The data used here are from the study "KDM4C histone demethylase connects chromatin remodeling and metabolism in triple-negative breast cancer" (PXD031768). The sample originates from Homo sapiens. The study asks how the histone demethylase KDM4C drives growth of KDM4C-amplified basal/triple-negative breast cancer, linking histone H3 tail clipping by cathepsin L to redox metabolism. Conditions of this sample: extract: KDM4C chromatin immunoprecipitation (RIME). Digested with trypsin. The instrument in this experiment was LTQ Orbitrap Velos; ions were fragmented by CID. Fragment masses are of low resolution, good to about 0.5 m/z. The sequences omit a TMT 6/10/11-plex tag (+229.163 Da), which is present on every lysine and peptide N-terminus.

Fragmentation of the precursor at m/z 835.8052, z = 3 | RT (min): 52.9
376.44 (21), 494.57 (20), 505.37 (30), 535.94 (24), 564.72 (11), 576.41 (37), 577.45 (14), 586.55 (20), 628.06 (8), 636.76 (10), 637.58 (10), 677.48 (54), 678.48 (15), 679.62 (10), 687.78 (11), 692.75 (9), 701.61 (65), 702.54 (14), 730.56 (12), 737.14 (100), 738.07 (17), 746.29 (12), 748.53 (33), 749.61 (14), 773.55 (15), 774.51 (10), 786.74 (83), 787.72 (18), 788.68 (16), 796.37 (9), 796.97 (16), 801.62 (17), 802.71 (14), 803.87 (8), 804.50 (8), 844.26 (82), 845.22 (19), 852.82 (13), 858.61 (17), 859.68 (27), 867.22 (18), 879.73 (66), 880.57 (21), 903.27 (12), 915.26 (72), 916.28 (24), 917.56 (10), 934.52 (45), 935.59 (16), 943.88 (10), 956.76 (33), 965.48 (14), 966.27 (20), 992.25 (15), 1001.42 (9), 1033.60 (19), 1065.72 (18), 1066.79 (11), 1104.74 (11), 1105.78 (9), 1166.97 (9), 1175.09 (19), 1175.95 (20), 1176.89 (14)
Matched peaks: y1 +K 376.44, y2 +E 505.37, y3 +A 576.41, y4 +T 677.48, y5 +A 748.53, y7 +DA 934.52, y8 +V 1033.60, y9 +A 1104.74, b3 +TLK 801.62, b4 +G 858.61, b5 2+ +E 494.57, b6 2+ +T[-18.0106] 535.94, b7 2+ +T 586.55, b9 2+ +TE 701.61, b10 2+ +A 737.14, b11 2+ +V 786.74, b12 2+ +D 844.26, b13 2+ +A 879.73, b14 2+ +A 915.26, b15 2+ +T 965.48, b17 2+ +AE 1065.72, y7-NH3 917.56, b15-H2O 2+ 956.76, b16-H2O 2+ 992.25, y3 isotope 577.45, y4 isotope 678.48, y5 isotope 749.61, y7 isotope 935.59, y9 isotope 1105.78
Proposed peptide: TLKGET[-18.0106]TTEAVDAATAEK
Reliability: about even
Alternative assignments: TLKGE[-18.0106]TTTEAVDAATAEK - less likely; TLKGETT[-18.0106]TEAVDAATAEK - less likely; T[-18.0106]LKGETTTEAVDAATAEK - less likely
The peaks do not settle the modification site.
Source protein: Immunoglobulin G-binding protein G (spg, P06654)
Location: 237-254
Organism: Streptococcus sp.
Observed mass: 2504.394 Da